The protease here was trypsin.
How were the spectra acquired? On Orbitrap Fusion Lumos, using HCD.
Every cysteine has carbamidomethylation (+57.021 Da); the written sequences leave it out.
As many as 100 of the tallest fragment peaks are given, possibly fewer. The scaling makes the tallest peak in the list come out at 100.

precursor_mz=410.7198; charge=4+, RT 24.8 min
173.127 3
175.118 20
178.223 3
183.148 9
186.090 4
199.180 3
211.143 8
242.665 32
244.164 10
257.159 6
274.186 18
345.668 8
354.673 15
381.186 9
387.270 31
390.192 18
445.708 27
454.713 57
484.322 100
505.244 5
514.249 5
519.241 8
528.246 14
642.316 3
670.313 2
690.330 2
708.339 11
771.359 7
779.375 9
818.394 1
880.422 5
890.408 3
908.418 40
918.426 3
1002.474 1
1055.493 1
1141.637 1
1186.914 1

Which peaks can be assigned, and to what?
175.118 [y1 +R]; 274.186 [y2 +V]; 387.270 [y3 +L]; 484.322 [y4 +P]; 242.665 [y4(2+)]; 708.339 [b6]; 354.673 [b6(2+)]; 779.375 [b7 +A]; 390.192 [b7(2+)]; 908.418 [b8 +E]; 454.713 [b8(2+)]; 1055.493 [b9 +F]; 528.246 [b9(2+)]; 257.159 [y2-NH3]; 690.330 [b6-H2O]; 345.668 [b6-H2O(2+)]; 381.186 [b7-H2O(2+)]; 890.408 [b8-H2O]; 445.708 [b8-H2O(2+)]; 519.241 [b9-H2O(2+)]; 880.422 [a8]; 183.148 [internal-PL-CO]; 211.143 [internal-PL]

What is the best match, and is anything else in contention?
HTRPTDAEFTPLVR (confidence 99%)

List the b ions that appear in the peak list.
b6, b7, b8 and b9.

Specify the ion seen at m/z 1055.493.
Peak at m/z 1055.493, assigned b9: the first 9 residues (HTRPTDAEF), charge 1+.